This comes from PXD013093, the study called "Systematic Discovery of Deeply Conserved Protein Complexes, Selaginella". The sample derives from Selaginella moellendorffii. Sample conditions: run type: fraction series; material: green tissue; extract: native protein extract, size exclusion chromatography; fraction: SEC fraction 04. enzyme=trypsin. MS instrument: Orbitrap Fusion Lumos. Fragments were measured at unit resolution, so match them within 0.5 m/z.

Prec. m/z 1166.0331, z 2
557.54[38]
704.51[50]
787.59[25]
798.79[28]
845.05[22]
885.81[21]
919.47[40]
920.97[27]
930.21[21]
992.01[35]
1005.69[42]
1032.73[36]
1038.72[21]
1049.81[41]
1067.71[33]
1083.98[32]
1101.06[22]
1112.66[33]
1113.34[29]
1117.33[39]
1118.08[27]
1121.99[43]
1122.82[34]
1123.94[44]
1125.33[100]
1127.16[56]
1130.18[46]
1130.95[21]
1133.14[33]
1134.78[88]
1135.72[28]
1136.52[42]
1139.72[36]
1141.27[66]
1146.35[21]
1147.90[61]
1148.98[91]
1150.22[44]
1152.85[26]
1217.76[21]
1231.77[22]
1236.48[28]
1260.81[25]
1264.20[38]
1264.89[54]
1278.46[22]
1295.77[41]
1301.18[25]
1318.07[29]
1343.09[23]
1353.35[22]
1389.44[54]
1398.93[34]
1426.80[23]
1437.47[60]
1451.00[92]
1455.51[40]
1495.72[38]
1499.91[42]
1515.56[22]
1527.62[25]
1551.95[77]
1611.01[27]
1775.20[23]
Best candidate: SSTNYNLTWEDTSQM[+15.9949]PATLR 90%
PTMs: oxidation on M15; Precursor error: +1.4 ppm; Intensity explained: 18%; Bond coverage: 7 of 19; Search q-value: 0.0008; Observed mass: 2330.052 Da; Stretches of unproven order: S1-L7, E10-T12, P16-R20
Peak assignments: 1451.00 [y12+] | 1551.95 [y13+] | 1264.89 [y11+] | 704.51 [y6+] | 1499.91 [b13+] | 919.47 [y8+] | 557.54 [y5+] | 1067.71 [b9+] | 1611.01 [b14-NH3+]